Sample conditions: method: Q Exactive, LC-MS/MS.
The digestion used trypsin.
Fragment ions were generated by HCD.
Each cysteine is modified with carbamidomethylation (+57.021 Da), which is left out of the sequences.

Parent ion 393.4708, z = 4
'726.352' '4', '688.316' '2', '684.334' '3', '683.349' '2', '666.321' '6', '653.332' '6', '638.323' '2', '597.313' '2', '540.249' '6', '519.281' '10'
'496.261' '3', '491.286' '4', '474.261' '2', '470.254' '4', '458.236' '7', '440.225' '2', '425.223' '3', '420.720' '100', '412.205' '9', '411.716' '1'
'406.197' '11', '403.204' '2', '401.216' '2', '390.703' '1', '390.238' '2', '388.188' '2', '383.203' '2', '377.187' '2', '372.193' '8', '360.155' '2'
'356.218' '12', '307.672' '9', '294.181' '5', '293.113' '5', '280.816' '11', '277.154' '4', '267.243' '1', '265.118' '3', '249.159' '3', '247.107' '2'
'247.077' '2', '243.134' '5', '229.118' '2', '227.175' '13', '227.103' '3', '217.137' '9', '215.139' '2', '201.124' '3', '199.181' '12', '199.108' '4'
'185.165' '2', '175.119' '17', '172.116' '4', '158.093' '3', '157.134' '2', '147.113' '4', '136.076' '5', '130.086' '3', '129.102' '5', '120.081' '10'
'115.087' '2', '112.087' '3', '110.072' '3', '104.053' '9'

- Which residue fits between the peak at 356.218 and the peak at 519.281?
  For a gap of 163.063, the match is tyrosine (Y), with residue mass 163.063.

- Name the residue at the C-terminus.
  R, that is, arginine.

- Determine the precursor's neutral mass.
  1569.854 Da, the result of (m/z minus 1.00728) times 4.

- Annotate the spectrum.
  175.119 = y(1) +R; 401.216 = y(3) +PE; 458.236 = y(4) +G; 307.672 = y(5)^2+ +R; 372.193 = y(6)^2+ +E; 420.720 = y(7)^2+ +P; 280.816 = y(7)^3+; 470.254 = y(8)^2+ +V; 227.175 = b(2) +II; 356.218 = b(3) +E; 519.281 = b(4) +Y; 158.093 = y(1)-17; 383.203 = y(3)-18; 440.225 = y(4)-18; 597.313 = y(5)-17; 726.352 = y(6)-17; 411.716 = y(7)-18^2+; 412.205 = y(7)-17^2+; 199.181 = a(2); 491.286 = a(4); 199.108 = internal PE-28; 215.139 = internal IE-28; 227.103 = internal PE; 243.134 = internal IE; 249.159 = internal YL-28; 265.118 = internal EY-28; 277.154 = internal YL; 293.113 = internal EY; 388.188 = internal IEY-18; 406.197 = internal IEY; 666.321 = internal PERGPE; 112.087 = imm. R-17; 136.076 = imm. Y

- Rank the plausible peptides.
  IIEYLVPERGPER
Confidence: confident

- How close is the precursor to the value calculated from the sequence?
  Theoretical m/z = 393.4701, thus error = +1.7 ppm.

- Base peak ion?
  The m/z 420.720 peak is y(7)^2+, meaning the last 7 residues (PERGPER), charge 2+.

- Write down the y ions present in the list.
  y1, y3, y4, y5, y6, y7 and y8.